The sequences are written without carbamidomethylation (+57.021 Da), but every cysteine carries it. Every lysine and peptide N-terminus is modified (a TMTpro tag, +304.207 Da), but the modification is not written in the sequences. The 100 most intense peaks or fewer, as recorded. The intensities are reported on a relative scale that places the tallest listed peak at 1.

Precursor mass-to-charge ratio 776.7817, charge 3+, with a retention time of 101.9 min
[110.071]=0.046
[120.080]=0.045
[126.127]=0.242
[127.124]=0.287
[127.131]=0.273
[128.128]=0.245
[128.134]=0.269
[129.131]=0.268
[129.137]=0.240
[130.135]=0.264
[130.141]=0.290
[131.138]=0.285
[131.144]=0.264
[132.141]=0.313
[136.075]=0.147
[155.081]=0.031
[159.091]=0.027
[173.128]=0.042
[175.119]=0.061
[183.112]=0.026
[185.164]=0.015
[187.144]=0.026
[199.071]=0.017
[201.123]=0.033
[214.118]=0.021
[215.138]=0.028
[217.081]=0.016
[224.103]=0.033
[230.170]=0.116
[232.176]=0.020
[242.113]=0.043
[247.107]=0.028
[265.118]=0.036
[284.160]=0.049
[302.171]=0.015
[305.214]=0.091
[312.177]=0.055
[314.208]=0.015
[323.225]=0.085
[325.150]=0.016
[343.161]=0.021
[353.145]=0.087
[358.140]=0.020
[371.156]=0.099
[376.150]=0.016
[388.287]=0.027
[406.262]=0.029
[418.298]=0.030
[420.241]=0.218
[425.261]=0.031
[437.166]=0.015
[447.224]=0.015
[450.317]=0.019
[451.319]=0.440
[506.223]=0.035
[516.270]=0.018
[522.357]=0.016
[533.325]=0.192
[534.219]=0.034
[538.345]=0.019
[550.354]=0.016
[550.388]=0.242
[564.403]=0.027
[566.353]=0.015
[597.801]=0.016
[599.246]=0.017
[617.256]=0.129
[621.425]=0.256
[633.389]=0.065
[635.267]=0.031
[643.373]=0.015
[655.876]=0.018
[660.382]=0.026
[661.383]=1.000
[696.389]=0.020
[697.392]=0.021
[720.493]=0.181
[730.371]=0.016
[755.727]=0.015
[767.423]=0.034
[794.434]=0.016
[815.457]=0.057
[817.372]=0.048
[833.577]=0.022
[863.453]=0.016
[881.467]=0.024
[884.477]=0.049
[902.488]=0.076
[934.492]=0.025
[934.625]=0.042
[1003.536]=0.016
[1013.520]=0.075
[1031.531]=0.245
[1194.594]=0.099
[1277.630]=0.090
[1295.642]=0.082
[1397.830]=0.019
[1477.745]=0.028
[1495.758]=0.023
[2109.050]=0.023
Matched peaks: 661.383 is b3, 451.319 is y1, 132.141 is tag reporter, 130.141 is tag reporter, 127.124 is tag reporter, 131.138 is tag reporter, 127.131 is tag reporter, 128.134 is tag reporter, 129.131 is tag reporter, 131.144 is tag reporter, 130.135 is tag reporter, 621.425 is y3, 128.128 is tag reporter, 1031.531 is b7, 550.388 is y2, 126.127 is tag reporter, 129.137 is tag reporter, 420.241 is b1, 533.325 is b2, 720.493 is y4, 136.075 is imm(Y), 371.156 is int(PGSE), 1194.594 is b8, 305.214 is intact tag, 1277.630 is b9-H2O, 1295.642 is b9, 902.488 is b6, 1013.520 is b7-H2O, 633.389 is a3, 815.457 is b5, 284.160 is int(TVT-H2O), 884.477 is b6-H2O, 242.113 is int(PGS), 934.625 is y6, 173.128 is int(TV-CO), 265.118 is int(YT), 534.219 is int(PGSEY), 224.103 is int(PGS-H2O), 201.123 is int(TV), 635.267 is int(PGSEYT), 155.081 is int(PG), 1477.745 is b11-H2O, 247.107 is int(YT-H2O), 215.138 is int(TL), 187.144 is int(TL-CO), 183.112 is int(TV-H2O), 1495.758 is b11, 833.577 is y5, 199.071 is int(SE-H2O), 1003.536 is a7, 217.081 is int(SE), 302.171 is int(TVT), 643.373 is b3-H2O, 437.166 is int(GSEY), 314.208 is int(VTL)
Hits: {"N(deam)LQPGSEYTVTLVAVK": "very strong"}
Modifications: deamidation on N1; Precursor mass error: -0.0 ppm; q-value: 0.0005; Species: Mus musculus; Residues whose order the peaks leave open: P4-G5

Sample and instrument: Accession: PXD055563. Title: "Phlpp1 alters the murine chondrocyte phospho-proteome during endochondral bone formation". The sample was sourced from Mus musculus. The peptides result from digestion with trypsin. Tandem mass spectra were obtained on Orbitrap Fusion Lumos.